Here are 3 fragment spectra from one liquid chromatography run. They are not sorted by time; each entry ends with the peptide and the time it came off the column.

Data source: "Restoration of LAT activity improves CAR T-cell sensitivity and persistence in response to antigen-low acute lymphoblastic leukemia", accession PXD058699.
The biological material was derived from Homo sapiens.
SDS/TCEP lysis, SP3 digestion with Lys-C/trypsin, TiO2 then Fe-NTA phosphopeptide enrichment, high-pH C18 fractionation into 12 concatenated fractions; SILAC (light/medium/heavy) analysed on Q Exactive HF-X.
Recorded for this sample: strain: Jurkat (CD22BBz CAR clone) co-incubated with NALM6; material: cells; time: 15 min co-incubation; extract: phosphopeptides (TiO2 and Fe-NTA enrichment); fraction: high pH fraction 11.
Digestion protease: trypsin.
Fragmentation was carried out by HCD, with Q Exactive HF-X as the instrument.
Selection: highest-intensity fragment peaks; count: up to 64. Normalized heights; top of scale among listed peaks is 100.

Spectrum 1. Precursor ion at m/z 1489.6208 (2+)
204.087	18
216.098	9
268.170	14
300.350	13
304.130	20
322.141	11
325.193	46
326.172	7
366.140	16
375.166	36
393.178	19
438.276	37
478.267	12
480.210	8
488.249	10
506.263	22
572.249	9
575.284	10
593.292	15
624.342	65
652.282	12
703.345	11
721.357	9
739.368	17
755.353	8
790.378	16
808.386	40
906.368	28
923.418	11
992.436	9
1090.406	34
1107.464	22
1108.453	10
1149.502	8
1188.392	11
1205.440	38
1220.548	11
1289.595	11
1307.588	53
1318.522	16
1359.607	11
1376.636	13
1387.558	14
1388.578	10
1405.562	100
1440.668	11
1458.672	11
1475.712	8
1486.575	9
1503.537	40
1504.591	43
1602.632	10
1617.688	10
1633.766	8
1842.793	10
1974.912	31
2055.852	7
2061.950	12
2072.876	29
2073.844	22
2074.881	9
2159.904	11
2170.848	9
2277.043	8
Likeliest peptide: GYTALSQSPDENLVSLDS(ph)DS(ph)DGELGSR(+6)
Estimated confidence: almost certain, 99%
What each peak is: SQ internal = 216.10, y2 = 268.17, b3-H2O = 304.13, b3 = 322.14, y3 = 325.19, b4-H2O = 375.17, b4 = 393.18, y4 = 438.28, a5 = 478.27, b5-H2O = 488.25, b5 = 506.26, b6-H2O = 575.28, b6 = 593.29, y6 = 624.34, b7-H2O = 703.35, b7 = 721.36, y7 = 739.37, b8-H2O = 790.38, b8 = 808.39, y8 = 906.37, y9-H3PO4 = 923.42, y10-H3PO4 = 1090.41, b11 = 1149.50, y10 = 1188.39, y11-H3PO4 = 1205.44, y12-H3PO4 = 1318.52, b13-NH3 = 1359.61, b13 = 1376.64, y13-H3PO4 = 1405.56, b14-NH3 = 1458.67, b14 = 1475.71, y13 = 1503.54, b19-H3PO4 = 1974.91, b19-NH3 = 2055.85, b19 = 2072.88, y20-H3PO4 = 2159.90, y19 = 2170.85
Elution time: 109.1 minutes

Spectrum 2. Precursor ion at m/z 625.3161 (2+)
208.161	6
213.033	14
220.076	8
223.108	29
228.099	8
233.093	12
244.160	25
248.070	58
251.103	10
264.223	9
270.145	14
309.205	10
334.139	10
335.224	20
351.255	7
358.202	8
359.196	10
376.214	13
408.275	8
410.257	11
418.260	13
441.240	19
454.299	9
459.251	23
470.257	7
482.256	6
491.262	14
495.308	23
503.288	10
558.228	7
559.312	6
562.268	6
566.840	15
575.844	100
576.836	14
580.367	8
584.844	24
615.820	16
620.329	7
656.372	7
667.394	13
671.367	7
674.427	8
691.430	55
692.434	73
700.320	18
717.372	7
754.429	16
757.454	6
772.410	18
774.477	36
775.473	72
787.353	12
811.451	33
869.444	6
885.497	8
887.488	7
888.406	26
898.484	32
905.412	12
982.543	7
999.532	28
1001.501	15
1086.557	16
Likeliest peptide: YSTSGSSGLTTGK(+4)
Estimated confidence: almost certain, 99%
What each peak is: y2 = 208.16, a2 = 223.11, b2-H2O = 233.09, b2 = 251.10, y3 = 309.21, b3-H2O = 334.14, SGLT internal = 359.20, y4 = 410.26, y11-H2O++ = 491.26, y6 = 580.37, y7 = 667.39, y8 = 754.43, y9 = 811.45, y10 = 898.48, y11 = 999.53, y12 = 1086.56
Elution time: 30.9 minutes

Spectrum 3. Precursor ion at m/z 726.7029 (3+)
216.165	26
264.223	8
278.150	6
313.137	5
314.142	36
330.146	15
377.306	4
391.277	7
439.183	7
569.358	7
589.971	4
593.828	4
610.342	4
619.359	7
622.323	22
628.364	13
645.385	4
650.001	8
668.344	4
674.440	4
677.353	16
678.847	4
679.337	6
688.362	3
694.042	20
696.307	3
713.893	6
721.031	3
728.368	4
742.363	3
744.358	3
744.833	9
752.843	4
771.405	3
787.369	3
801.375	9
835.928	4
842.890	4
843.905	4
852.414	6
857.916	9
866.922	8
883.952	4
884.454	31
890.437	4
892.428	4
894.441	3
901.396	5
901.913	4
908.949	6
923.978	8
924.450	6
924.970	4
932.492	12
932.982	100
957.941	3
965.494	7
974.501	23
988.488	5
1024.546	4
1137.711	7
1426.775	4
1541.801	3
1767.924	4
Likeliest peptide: K(+4)T(ph)PPEDC(cam)EGPFR(+6)PAEILK(+4)
Estimated confidence: almost certain, 99%
What each peak is: b2-H3PO4 = 216.17, y2 = 264.22, b2 = 314.14, y3 = 377.31, PPED internal = 439.18, y10++ = 569.36, y15+++ = 589.97, y16+++ = 622.32, y6 = 674.44, parent-H3PO4+++ = 694.04, y12++ = 713.89, parent-NH3+++ = 721.03, y13++ = 771.41, y14++ = 835.93, b15-H3PO4++ = 852.41, y15++ = 884.45, b15++ = 901.40, b16-H3PO4++ = 908.95, y16-H2O++ = 923.98, y16++ = 932.98, b16++ = 957.94, b17-H3PO4++ = 965.49, y17-H3PO4++ = 974.50, y10 = 1137.71, y12 = 1426.78, y13 = 1541.80
Elution time: 72.2 minutes